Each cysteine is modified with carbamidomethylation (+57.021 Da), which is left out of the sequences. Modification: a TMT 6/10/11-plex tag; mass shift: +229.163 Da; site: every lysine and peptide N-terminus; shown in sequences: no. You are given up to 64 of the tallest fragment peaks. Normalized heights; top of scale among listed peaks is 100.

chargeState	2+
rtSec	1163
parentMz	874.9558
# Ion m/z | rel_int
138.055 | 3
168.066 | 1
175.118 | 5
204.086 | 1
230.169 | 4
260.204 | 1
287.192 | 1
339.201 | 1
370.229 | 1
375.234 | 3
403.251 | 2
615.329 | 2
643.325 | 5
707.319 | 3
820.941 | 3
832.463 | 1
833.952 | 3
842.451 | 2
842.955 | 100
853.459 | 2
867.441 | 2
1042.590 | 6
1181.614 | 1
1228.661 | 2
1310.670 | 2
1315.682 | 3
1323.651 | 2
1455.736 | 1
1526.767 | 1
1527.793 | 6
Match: GM(+15.99)SGEPIQTVESIR
Assignment confidence: 90%
Modifications: oxidation on M2
Chemical formula: C70[13C]4H126N19[15N]O26S
Calculated monoisotopic mass: 1747.8977 Da
Error: -0.4 ppm
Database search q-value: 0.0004
Taxon: Gallus gallus
Peak assignments: {"175.118": "y1", "230.169": "intact tag", "287.192": "b1", "370.229": "b2-CH4SO", "375.234": "y3", "643.325": "b5-CH4SO", "707.319": "b5", "832.463": "y7", "842.955": "parent-CH4SO++", "853.459": "b7-CH4SO", "1042.590": "y9", "1228.661": "y11", "1310.670": "b11-CH4SO", "1315.682": "y12"}

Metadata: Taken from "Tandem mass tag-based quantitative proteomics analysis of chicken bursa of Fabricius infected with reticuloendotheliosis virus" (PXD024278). Derived from Gallus gallus. The sample: strain: specific-pathogen-free chicken; material: bursa of Fabricius; fraction: 5. Proteins were proteolysed with trypsin. Acquisition details: instrument Q Exactive Plus, fragmentation HCD.